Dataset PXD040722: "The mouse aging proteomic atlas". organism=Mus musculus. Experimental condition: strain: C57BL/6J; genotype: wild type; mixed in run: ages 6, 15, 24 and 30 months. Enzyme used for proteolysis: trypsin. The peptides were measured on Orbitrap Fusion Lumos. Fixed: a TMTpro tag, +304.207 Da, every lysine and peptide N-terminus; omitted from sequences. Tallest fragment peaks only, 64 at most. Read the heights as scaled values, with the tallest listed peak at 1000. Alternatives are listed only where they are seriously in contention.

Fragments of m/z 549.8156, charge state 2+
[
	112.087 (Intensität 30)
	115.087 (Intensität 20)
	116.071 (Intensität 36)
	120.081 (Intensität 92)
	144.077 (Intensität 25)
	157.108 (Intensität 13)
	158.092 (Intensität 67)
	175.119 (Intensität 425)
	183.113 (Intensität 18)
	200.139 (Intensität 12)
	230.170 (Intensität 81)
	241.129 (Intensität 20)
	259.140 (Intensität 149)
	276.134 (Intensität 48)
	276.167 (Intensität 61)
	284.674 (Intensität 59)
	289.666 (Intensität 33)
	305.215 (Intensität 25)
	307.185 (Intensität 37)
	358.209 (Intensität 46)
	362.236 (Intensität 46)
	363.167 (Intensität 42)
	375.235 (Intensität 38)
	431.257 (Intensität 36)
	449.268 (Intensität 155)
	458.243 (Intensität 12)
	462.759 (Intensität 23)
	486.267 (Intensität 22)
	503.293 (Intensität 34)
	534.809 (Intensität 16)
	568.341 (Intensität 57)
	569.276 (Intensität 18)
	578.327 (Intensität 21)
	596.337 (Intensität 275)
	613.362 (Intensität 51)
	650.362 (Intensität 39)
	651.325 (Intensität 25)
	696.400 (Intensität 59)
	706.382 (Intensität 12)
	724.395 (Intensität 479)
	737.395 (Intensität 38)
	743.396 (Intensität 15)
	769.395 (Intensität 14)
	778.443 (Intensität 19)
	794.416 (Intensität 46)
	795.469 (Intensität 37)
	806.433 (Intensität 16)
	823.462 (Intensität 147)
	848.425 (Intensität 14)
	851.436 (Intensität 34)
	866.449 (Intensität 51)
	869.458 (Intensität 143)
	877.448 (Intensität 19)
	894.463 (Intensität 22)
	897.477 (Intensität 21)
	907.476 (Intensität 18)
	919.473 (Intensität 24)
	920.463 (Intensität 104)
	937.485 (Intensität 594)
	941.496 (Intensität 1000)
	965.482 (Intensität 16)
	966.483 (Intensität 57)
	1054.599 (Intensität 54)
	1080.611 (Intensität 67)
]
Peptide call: GSFQVTR
Confidence: high
Mods: only the fixed ones; Mass error: +1.1 ppm; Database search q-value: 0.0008; From protein: Peroxisomal multifunctional enzyme type 2 (Hsd17b4, P51660); Species: Mus musculus
Annotated peaks: 175.119 [y1 +R], 276.167 [y2 +T], 375.235 [y3 +V], 503.293 [y4 +Q], 650.362 [y5 +F], 737.395 [y6 +S], 362.236 [b1 +G], 449.268 [b2 +S], 596.337 [b3 +F], 724.395 [b4 +Q], 823.462 [b5 +V], 157.108 [y1-H2O], 158.092 [y1-NH3], 259.140 [y2-NH3], 358.209 [y3-NH3], 486.267 [y4-NH3], 431.257 [b2-H2O], 578.327 [b3-H2O], 706.382 [b4-H2O], 806.433 [b5-NH3], 907.476 [b6-NH3], 568.341 [a3], 696.400 [a4], 795.469 [a5], 276.134 [internal FQ], 363.167 [internal SFQ], 112.087 [immonium R-NH3], 120.081 [immonium F], 305.215 [whole tag]